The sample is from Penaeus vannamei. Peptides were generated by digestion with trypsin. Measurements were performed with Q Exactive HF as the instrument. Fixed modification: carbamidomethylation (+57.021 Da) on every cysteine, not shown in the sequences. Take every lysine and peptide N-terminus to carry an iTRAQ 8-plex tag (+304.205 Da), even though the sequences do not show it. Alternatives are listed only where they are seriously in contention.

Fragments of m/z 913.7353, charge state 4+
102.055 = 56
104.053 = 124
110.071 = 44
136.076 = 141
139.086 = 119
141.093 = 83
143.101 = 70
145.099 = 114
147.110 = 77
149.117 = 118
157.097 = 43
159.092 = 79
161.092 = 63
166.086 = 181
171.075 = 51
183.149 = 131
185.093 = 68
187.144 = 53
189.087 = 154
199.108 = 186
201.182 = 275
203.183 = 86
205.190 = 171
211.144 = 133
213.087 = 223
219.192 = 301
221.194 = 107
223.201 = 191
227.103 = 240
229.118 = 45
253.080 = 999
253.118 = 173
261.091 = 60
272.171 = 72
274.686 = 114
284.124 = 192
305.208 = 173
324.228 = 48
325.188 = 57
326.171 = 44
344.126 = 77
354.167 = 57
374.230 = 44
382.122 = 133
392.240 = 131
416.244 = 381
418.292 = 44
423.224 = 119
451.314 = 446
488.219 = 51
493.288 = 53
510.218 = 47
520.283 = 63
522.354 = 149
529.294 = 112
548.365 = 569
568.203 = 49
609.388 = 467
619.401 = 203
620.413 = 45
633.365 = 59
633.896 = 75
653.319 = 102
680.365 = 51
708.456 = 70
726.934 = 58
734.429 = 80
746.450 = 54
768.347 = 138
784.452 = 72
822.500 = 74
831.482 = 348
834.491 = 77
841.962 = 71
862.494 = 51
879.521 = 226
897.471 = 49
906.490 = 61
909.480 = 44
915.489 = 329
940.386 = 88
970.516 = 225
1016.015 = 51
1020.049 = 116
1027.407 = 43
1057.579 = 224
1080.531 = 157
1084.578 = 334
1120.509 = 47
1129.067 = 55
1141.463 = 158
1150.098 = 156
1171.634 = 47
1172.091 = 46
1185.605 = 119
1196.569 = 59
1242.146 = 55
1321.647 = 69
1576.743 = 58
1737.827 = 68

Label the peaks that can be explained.
E immonium 102.055 | M immonium 104.053 | W immonium 159.092 | b(1) 392.240 | y(1) 451.314 | internal QVEM 488.219 | y(2) 522.354 | y(3) 609.388 | b(6)(2+) 633.896 | y(4) 708.456 | b(7)(2+) 726.934 | b(8)(2+) 784.452 | y(5) 822.500 | b(5) 834.491 | b(9)(2+) 841.962 | y(6)-NH3 862.494 | y(6) 879.521 | b(10)-H2O(2+) 897.471 | b(10)(2+) 906.490 | prec-NH3(4+) 909.480 | b(11)(2+) 970.516 | b(12)(2+) 1020.049 | b(13)(2+) 1084.578 | b(14)(2+) 1150.098 | b(17)-H2O(2+) 1321.647

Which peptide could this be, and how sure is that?
SLTLDKWDDEQVEMMETIGNVSAK
Confidence in the match: 99%